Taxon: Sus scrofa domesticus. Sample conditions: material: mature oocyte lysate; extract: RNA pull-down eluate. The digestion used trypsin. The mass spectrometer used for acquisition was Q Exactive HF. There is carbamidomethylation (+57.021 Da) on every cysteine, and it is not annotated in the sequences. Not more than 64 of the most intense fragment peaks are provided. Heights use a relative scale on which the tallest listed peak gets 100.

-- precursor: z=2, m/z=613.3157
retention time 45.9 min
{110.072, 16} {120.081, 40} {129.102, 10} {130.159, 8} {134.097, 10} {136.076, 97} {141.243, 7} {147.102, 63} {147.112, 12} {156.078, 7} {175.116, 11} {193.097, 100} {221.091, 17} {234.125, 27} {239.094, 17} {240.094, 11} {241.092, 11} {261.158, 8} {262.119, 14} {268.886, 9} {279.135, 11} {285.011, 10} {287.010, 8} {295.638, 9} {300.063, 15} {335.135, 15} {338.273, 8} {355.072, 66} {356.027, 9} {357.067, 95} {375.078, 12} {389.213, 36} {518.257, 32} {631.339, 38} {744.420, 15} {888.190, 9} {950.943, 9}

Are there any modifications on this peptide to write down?
No modifications to list.

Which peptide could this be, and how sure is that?
1. GYNFLIENQK (0.99)

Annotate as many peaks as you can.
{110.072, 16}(none) {120.081, 40}(F immonium) {129.102, 10}(y1-H2O) {130.159, 8}(none) {134.097, 10}(none) {136.076, 97}(Y immonium) {141.243, 7}(none) {147.102, 63}(none) {147.112, 12}(y1) {156.078, 7}(none) {175.116, 11}(none) {193.097, 100}(a2) {221.091, 17}(b2) {234.125, 27}(internal NF-CO) {239.094, 17}(none) {240.094, 11}(none) {241.092, 11}(none) {261.158, 8}(internal FL) {262.119, 14}(internal NF) {268.886, 9}(none) {279.135, 11}(none) {285.011, 10}(none) {287.010, 8}(none) {295.638, 9}(none) {300.063, 15}(none) {335.135, 15}(b3) {338.273, 8}(none) {355.072, 66}(none) {356.027, 9}(none) {357.067, 95}(none) {375.078, 12}(none) {389.213, 36}(y3) {518.257, 32}(y4) {631.339, 38}(y5) {744.420, 15}(y6) {888.190, 9}(none) {950.943, 9}(none)